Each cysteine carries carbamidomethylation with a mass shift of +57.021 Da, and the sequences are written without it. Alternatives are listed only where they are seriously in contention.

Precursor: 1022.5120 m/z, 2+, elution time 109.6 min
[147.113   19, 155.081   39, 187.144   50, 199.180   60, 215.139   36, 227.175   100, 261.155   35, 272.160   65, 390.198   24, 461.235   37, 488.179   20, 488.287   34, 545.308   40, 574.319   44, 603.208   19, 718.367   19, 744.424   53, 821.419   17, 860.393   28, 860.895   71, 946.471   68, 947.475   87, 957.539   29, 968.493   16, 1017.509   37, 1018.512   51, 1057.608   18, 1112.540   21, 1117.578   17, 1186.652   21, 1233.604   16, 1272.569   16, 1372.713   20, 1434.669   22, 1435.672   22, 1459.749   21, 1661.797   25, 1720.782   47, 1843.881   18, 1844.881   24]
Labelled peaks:
mz,ion
147.113,y1+ +K
946.471,y8+
1017.509,y9+ +A
227.175,b2+ +IL
199.180,a2+
488.179,internal PGMSD
603.208,internal PGMSDD
Suggested sequence: ILVPGMSDDVAPLTEEETK - 60%
Another precursor seems to contribute: TLGLSDSGEEVNVGILAEGGK, 2+, precursor 1023.02. Ions: b2+ 215.139, y3+ 261.155, b3+ 272.160, y4+ 390.198, y5+ 461.235, y6+ 574.319, y8+ 744.424, y10+ 957.539

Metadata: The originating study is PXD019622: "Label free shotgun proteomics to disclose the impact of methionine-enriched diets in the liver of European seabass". Species of origin: Dicentrarchus labrax. Recorded for this sample: material: liver; time: 85 days of feeding. Digestion of the proteins employed trypsin. The instrument was Q Exactive.